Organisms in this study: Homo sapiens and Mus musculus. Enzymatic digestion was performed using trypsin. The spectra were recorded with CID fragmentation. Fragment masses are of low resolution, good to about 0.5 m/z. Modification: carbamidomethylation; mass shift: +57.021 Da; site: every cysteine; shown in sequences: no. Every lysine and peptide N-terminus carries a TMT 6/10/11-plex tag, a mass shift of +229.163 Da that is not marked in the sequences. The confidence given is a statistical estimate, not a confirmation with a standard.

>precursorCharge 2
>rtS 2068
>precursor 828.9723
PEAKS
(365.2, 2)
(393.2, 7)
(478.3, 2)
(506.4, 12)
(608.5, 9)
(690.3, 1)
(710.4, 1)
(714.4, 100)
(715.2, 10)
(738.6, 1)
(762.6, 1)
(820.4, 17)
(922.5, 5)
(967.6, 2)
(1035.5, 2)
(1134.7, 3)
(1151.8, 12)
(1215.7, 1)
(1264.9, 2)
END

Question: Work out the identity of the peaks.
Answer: a1 at 365.2; b1 at 393.2; b2 at 506.4; b7++ at 608.5; b9++ at 714.4; y9-NH3 at 1134.7; y9 at 1151.8; b7 at 1215.7

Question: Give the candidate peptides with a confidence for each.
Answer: YLPSPAKPDPN
Match probability: 99%

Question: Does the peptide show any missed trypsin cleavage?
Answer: Missed cleavages: none.

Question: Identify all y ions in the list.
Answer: y9.

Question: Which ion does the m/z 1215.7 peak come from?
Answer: The peak at m/z 1215.7 is b7: the first 7 residues (YLPSPAK), charge 1+.